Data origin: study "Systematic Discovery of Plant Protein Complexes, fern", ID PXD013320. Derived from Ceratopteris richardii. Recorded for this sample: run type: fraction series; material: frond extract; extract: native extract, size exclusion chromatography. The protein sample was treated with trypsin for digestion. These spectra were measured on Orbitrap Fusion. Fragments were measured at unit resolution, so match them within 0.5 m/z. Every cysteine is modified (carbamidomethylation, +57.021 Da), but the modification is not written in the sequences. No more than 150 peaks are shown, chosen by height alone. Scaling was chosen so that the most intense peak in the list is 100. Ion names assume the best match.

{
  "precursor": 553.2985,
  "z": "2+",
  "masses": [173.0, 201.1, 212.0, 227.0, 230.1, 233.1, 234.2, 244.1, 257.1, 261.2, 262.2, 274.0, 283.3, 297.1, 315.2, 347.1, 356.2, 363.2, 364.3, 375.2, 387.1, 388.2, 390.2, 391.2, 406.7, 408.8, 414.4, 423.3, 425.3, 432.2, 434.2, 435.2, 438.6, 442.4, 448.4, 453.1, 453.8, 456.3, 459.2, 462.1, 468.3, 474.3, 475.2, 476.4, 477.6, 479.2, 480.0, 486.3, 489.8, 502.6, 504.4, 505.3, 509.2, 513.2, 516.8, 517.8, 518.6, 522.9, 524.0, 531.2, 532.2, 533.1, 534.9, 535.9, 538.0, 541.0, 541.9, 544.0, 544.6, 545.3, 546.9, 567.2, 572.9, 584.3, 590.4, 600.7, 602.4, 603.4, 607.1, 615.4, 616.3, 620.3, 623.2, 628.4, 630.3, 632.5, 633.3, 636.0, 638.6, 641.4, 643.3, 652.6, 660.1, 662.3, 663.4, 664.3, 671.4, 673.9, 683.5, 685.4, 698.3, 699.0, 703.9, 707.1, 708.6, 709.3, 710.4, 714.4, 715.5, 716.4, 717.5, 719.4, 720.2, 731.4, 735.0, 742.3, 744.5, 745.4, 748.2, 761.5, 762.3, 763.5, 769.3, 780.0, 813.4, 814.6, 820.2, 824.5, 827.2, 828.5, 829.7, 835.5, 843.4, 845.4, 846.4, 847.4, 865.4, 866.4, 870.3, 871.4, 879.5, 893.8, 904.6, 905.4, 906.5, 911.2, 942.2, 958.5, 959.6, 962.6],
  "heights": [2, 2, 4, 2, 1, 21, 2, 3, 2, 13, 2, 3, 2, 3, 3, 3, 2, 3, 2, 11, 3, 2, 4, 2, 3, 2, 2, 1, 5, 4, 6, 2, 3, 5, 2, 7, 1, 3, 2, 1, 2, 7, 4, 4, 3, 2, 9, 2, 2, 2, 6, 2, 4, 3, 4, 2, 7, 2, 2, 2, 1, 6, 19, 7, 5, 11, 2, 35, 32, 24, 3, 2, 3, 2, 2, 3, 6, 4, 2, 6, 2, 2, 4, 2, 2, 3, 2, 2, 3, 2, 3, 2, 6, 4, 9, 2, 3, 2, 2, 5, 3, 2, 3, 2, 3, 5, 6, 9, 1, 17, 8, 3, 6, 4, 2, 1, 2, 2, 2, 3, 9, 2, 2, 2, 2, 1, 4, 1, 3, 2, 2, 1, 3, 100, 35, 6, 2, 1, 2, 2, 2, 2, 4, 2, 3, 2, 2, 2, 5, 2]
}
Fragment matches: a2+ (233.1) | b2+ (261.2) | y3+ (375.2) | b3+ (390.2) | y4+ (474.3) | y9++ (480.0) | p-H2O++ (544.0) | y5+ (545.3) | y6-H2O+ (584.3) | y6+ (602.4) | b7-NH3+ (714.4) | b7-NH3+ iso1 (715.5) | y7+ (716.4) | y7+ iso1 (717.5) | b7+ (731.4) | y8+ (845.4) | y8+ iso1 (846.4)
First choice: FIENGAVVEK
Chance of being right: 99%
Runners-up: none close
Modifications: none
Calculated monoisotopic mass: 1104.5815 Da
Precursor error: +0.8 ppm
Intensity explained: 41%
Bonds covered: 7 of 9
Peptide ends: one end was not made by the enzyme
Order taken from the database: V8-K10